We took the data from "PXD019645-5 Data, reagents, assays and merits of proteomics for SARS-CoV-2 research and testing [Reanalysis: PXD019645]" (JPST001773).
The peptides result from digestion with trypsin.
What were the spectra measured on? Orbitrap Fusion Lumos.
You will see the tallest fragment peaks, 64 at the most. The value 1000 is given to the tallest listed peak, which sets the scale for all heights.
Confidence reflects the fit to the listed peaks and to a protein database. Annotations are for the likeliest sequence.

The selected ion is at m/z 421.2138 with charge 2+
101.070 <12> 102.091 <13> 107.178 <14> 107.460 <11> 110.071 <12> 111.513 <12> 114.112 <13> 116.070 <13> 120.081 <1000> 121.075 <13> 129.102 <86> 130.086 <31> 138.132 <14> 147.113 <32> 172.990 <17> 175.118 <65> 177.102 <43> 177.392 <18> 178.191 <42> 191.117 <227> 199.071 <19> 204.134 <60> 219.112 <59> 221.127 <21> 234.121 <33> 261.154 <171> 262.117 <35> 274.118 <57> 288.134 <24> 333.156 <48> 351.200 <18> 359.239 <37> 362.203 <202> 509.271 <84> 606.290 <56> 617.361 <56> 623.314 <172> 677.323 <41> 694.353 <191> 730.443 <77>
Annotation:
147.113 → y(1) +K
204.134 → y(2) +G
261.154 → y(3) +G
362.203 → y(4) +T
509.271 → y(5) +F
623.314 → y(6) +N
694.353 → y(7) +A
219.112 → b(2) +FA
333.156 → b(3) +N
129.102 → y(1)-H2O
130.086 → y(1)-NH3
606.290 → y(6)-NH3
677.323 → y(7)-NH3
191.117 → a(2)
234.121 → internal NF-CO
262.117 → internal NF
120.081 → immonium F
Call: FANFTGGK 99%
PTMs: none
Chemical formula: C39H56N10O11
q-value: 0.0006
Neutral mass: 840.413 Da
Residues whose order the peaks leave open: none